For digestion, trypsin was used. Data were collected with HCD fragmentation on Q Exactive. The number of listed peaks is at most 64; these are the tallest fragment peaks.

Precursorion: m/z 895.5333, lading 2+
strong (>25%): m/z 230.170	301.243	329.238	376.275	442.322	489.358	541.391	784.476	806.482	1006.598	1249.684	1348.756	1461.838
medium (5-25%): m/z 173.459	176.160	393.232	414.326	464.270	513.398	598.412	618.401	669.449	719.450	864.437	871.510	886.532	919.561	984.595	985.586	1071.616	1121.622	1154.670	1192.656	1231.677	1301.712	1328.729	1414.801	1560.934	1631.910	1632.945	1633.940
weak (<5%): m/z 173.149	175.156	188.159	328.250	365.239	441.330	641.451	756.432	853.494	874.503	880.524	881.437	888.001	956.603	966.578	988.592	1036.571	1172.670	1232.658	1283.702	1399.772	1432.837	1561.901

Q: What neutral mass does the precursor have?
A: 1789.052 Da = 2 × (m/z − 1.00728).

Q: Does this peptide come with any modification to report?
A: Yes, as follows: a TMT 6/10/11-plex tag on the N-terminus and a TMT 6/10/11-plex tag on K13.

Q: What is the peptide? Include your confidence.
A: (+229.16)-VIVGADSLSTELK(+229.16)
Estimated confidence: 0.99
Alternative assignments: none close

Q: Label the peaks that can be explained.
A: y1 (376.275), y2 (489.358), y3 (618.401), y4 (719.450), y5 (806.482), y6 (919.561), y7 (1006.598), y8 (1121.622), y9 (1192.656), y10 (1249.684), y11 (1348.756), y12 (1461.838), b1 (329.238), b2 (442.322), b3 (541.391), b4 (598.412), b5 (669.449), b6 (784.476), b7 (871.510), b8 (984.595), b9 (1071.616), b10 (1172.670), b11 (1301.712), b12 (1414.801), y7-H2O (988.592), y10-H2O (1231.677), y10-NH3 (1232.658), b7-H2O (853.494), b8-H2O (966.578), b10-H2O (1154.670), b11-H2O (1283.702), a1 (301.243), a2 (414.326), a3 (513.398), a5 (641.451), a8 (956.603), parent-H2O^2+ (886.532), whole tag (230.170)

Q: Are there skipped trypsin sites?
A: None present.

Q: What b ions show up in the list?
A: b1, b2, b3, b4, b5, b6, b7, b8, b9, b10, b11 and b12.

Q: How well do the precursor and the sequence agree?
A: Against the calculated m/z of 895.5374, the error is -4.6 ppm.